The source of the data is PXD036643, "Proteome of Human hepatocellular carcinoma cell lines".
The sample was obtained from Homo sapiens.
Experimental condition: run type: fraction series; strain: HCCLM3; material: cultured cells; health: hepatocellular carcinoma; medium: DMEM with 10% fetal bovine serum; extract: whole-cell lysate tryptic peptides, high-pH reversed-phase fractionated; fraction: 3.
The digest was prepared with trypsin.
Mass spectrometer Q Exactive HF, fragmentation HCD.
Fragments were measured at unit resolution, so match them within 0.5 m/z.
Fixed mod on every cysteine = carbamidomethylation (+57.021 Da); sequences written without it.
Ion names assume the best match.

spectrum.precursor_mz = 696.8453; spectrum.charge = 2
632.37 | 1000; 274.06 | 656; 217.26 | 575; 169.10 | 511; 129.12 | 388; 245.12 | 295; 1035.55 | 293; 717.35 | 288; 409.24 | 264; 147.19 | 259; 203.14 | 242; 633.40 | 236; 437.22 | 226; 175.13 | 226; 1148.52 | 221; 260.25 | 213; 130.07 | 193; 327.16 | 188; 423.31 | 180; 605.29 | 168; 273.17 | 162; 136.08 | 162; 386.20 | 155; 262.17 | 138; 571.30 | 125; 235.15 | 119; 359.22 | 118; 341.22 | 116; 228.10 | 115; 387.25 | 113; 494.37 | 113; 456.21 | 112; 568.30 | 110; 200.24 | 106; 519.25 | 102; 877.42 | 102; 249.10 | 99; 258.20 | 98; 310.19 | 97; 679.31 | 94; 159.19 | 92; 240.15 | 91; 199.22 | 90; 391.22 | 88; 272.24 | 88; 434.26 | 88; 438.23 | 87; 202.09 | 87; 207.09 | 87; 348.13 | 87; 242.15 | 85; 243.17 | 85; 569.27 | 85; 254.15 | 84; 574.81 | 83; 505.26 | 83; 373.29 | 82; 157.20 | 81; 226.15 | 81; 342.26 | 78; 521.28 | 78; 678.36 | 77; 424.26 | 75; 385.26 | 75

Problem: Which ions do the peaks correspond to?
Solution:
- 147.19: y1
- 262.17: y2
- 391.22: y3
- 519.25: y4
- 717.35: y6
- 359.22: y6++
- 877.42: y7
- 1035.55: y9
- 1148.52: y10
- 574.81: y10++
- 245.12: b2
- 129.12: y1-H2O
- 217.26: a2

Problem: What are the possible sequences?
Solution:
- LMLGTCPTKEDK (prob. 0.99)

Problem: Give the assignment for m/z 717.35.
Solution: m/z 717.35 is due to y6, that is, the last 6 residues (PTKEDK), charge 1+.

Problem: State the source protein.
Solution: Inositol 1,4,5-trisphosphate-gated calcium channel ITPR3 (ITPR3, Q14573), residues 415 to 426.